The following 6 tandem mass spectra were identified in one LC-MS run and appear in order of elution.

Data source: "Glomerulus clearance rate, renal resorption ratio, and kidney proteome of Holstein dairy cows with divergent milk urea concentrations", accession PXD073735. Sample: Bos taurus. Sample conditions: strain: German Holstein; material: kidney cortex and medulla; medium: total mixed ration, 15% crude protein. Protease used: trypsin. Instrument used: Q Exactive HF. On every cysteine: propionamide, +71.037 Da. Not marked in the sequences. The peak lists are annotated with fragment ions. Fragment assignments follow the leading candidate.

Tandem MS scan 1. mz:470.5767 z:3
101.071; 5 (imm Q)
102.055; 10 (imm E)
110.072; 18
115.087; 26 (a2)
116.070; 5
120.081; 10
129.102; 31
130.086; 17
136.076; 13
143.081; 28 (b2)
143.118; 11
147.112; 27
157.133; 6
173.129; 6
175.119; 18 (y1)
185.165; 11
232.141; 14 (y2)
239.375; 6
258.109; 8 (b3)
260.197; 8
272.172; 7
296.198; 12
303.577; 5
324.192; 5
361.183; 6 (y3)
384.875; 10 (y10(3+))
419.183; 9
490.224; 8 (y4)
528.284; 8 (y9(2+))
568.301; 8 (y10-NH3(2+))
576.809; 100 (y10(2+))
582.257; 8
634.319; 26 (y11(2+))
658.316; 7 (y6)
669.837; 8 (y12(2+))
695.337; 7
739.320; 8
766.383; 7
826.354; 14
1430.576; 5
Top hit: AADPIRQPAEEGR (confidence 0.99)
Molecular formula: C58H96N20O21
Protein's organism: Bos taurus

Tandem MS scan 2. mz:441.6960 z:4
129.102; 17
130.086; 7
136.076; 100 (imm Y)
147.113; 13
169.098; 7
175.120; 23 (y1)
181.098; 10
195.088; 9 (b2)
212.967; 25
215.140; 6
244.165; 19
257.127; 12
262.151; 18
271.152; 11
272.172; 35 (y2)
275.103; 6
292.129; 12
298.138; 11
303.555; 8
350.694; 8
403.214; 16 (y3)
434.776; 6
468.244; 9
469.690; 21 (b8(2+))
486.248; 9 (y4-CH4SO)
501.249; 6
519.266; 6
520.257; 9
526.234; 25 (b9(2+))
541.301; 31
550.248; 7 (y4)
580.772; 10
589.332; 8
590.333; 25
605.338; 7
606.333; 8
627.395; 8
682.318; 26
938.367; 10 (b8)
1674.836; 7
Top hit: GHFDHSQELYM(ox)MPR (confidence 0.98)
Molecular formula: C76H110N22O23S2
Protein's organism: Bos taurus

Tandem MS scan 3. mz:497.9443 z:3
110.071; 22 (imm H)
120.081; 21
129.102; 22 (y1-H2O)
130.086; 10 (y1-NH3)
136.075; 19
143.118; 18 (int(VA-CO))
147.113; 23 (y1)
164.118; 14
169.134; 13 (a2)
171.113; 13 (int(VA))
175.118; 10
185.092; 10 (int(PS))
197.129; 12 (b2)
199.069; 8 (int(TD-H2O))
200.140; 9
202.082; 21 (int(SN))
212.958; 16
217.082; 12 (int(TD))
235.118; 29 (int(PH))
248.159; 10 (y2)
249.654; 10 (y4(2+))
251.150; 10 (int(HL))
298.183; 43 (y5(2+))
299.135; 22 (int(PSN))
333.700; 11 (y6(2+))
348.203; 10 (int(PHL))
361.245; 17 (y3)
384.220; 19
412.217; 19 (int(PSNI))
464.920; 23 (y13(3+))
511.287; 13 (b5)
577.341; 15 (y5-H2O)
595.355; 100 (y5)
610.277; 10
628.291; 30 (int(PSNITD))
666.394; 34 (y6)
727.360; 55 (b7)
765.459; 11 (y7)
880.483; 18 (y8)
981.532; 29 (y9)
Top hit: VPSNITDVAPHLTK (confidence 0.99)
Molecular formula: C66H110N18O21
Protein's organism: Bos taurus

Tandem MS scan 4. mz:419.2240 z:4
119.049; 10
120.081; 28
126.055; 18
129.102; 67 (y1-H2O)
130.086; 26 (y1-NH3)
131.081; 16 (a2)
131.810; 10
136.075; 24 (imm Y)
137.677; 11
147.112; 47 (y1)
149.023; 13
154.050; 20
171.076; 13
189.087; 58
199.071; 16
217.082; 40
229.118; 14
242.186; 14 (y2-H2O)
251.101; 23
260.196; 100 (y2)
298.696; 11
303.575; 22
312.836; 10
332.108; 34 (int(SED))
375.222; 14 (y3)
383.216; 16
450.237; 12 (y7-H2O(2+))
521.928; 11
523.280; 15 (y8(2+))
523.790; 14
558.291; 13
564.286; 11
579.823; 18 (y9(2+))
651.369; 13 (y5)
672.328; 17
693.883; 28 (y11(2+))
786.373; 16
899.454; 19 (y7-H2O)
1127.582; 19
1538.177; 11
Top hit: ASEDLLKEHYIDLK (confidence 0.99)
Molecular formula: C75H120N18O25

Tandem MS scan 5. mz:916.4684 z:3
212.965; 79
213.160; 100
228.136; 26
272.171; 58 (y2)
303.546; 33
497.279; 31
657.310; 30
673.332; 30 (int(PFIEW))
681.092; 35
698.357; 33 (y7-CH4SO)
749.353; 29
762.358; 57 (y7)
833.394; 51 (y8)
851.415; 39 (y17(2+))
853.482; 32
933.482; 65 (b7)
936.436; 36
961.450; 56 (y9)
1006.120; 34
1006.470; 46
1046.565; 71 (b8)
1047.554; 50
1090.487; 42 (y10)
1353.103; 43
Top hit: FPFIEWIIPSLGSGLEQANAM(ox)ASPR (confidence 0.90)
Molecular formula: C126H191N31O36S

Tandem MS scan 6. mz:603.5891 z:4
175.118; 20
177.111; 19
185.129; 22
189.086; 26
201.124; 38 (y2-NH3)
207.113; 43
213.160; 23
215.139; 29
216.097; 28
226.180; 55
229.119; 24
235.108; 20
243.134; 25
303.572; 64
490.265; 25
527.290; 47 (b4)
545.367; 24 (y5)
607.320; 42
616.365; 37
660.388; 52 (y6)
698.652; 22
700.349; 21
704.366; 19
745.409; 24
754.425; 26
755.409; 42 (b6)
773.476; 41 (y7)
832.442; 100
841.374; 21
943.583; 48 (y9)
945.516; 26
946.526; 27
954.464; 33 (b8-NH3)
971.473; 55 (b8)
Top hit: RLQELDSELEAALGLLDTILAK (confidence 0.90)
Molecular formula: C106H183N27O36
Protein's organism: Bos taurus